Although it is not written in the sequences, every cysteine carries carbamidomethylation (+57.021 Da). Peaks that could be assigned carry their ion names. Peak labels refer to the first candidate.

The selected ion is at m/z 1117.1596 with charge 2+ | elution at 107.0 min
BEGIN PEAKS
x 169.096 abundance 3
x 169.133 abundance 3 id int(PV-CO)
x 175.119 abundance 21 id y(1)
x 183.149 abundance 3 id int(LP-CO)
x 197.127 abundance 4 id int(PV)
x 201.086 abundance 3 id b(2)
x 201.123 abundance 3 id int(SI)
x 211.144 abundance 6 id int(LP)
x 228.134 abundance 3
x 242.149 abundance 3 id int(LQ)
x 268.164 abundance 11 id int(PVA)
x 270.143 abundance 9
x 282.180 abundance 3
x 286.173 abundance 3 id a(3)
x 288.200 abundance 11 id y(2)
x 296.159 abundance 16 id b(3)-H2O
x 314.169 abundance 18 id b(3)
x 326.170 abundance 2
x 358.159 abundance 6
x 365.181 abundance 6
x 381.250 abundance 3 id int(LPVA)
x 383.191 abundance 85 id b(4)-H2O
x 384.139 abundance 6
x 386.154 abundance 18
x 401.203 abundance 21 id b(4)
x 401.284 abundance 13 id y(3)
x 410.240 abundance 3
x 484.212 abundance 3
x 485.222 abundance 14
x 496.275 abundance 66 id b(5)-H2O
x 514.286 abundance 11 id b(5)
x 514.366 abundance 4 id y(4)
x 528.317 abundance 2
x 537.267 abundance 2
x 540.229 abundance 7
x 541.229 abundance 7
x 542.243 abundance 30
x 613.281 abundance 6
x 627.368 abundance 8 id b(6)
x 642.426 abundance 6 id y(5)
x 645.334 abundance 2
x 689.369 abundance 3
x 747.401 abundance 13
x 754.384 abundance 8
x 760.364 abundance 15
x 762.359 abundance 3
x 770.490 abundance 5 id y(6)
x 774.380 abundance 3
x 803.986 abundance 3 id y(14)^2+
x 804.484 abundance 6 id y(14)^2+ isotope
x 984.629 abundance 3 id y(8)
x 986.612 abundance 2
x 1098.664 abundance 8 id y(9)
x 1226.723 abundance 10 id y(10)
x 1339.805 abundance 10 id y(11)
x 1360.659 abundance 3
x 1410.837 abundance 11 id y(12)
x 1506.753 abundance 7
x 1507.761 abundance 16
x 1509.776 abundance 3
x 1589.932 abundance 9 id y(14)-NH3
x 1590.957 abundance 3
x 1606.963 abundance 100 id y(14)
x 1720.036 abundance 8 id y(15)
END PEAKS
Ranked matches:
* [Acetyl]-ASISLLPVALQNTLQQIIIR	strong, 90%
Modifications: acetylation on the N-terminus; Elemental formula: C101H177N27O29; Monoisotopic mass: 2232.3206 Da; Mass error: -7.1 ppm; Backbone bonds with an ion: 16 of 19; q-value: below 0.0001; Protein: Uncharacterized protein (PTTT1_LOCUS1581, A0A8J9WZB4); Residues: 2-21; Measured neutral mass: 2232.305 Da; Order not fixed by the main ion series: A1-S2, P7-V8, T13-L14

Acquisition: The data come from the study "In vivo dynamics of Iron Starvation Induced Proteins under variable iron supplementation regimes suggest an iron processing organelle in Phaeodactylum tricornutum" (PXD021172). Organism(s): Phaeodactylum tricornutum. Conditions of this sample: material: cells. Digestion was done with trypsin. What were the spectra measured on? Q Exactive Plus.